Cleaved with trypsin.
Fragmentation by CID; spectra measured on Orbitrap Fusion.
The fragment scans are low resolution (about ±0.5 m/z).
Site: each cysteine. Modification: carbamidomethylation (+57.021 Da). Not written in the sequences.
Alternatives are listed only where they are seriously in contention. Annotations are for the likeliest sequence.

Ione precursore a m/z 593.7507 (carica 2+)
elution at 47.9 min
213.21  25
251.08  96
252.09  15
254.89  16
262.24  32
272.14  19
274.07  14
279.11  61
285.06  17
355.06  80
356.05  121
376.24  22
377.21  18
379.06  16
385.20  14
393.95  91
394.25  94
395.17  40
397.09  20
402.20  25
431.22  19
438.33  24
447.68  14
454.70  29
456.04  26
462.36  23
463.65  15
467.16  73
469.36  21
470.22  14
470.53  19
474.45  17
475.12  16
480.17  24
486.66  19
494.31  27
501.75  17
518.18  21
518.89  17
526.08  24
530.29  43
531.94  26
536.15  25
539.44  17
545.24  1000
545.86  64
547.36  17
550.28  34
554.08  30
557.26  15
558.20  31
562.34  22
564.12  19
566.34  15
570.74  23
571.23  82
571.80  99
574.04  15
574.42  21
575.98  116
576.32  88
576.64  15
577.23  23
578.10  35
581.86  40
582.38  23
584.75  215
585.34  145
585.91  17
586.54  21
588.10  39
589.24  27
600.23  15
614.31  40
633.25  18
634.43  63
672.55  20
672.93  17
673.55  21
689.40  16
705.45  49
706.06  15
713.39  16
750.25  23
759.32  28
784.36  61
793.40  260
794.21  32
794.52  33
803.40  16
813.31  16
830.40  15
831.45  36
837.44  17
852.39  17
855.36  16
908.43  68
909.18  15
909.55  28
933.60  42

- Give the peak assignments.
  793.40 y7
908.43 y8
279.11 b2
394.25 b3
750.25 b7
251.08 a2
584.75 parent-H2O++
794.21 y7 M+1

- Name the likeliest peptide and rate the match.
  DYDPDGSYVR
Confidence in the match: 98%
Next best: n/a

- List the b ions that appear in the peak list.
  b2, b3 and b7.